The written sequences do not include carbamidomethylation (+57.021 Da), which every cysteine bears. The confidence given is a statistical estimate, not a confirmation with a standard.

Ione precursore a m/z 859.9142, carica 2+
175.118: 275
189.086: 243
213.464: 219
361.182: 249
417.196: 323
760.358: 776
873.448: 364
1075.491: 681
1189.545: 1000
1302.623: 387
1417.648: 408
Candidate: TSIDLNSDLGENVADR, 99%
Mass error: +1.1 ppm
Matched intensity: 96%
Cleavages seen: 9 of 15
Precursor neutral mass: 1717.814 Da
Order taken from the database: T1-S2, S7-D8, G10-V13, A14-D15
Fragment ions:
y11: 1189.545
y7: 760.358
y10: 1075.491
y13: 1417.648
y12: 1302.623
y8: 873.448
b4: 417.196
y1: 175.118
y3: 361.182
b2: 189.086

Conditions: Material from Microbacterium sp. was analysed. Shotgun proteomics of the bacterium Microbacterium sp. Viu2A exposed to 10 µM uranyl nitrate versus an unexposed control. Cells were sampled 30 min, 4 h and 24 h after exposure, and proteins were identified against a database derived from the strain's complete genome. Sample conditions: strain: Viu2A. Peptides were generated by digestion with trypsin. Instrument used: Q Exactive HF.